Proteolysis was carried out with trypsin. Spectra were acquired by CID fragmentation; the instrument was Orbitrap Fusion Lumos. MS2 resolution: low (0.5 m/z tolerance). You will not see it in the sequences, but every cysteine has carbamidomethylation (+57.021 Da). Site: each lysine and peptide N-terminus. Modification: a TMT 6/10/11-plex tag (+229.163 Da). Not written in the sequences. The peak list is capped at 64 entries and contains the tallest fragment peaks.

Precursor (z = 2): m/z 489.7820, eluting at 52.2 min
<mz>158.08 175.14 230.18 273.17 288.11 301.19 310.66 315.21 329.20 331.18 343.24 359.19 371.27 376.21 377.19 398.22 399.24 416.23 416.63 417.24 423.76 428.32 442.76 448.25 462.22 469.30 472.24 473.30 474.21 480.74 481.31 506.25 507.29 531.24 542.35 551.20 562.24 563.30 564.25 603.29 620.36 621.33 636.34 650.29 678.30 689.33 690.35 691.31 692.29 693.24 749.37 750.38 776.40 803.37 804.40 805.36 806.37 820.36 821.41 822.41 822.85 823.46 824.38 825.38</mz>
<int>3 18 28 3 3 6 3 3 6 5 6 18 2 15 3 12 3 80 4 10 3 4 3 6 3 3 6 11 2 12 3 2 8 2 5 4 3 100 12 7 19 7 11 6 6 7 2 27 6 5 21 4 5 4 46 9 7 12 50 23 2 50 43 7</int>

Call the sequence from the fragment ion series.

For the precursor at m/z 489.7820 in charge state 2+, the neutral mass is 977.549 Da.

In the y series, reading runs from the C-terminus and begins at water plus a proton (19.018):
y1 175.14: +156.12 = R
y2 288.11: +112.97 = L/I
y3 359.19: +71.08 = A
y4 416.23: +57.04 = G
y5 531.24: +115.01 = D
Step from the last y ion to MH+: 447.32 = perhaps A + F, or A + M(+15.99), or M + S, after taking off the terminal +229.16 (order unknown)

b ions: N-terminus first, starting mass one proton (1.007):
b2 448.25: +447.24 = perhaps A + F, or A + M(+15.99), or M + S, after taking off the terminal +229.16 (order unknown)
b3 563.30: +115.05 = D
b4 620.36: +57.06 = G
b5 691.31: +70.95 = A
b6 804.40: +113.09 = L/I
From the end of the b ladder to the whole peptide (MH+, less water): 156.15 = R

Result: [447.24]DGALR, incomplete where a mass is shown. Leu and Ile weigh the same, so both are written L.

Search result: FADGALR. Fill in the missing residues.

[+229.1629]-FA accounts for the 447.24 gap (calc. 447.268).
The whole peptide comes to 977.550 Da, against 977.549 measured.

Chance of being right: 98%
Interpreted peaks: {"b3": 563.30, "y4": 416.23, "b6": 804.40, "b5": 691.31, "b4": 620.36, "y3": 359.19, "y1": 175.14, "b3+i": 564.25, "parent-H2O^2": 480.74, "y4-H2O": 398.22, "b6+i": 805.36, "b4+i": 621.33, "b5+i": 692.29, "b2": 448.25, "a6": 776.40, "y1-NH3": 158.08, "y2": 288.11, "y5": 531.24}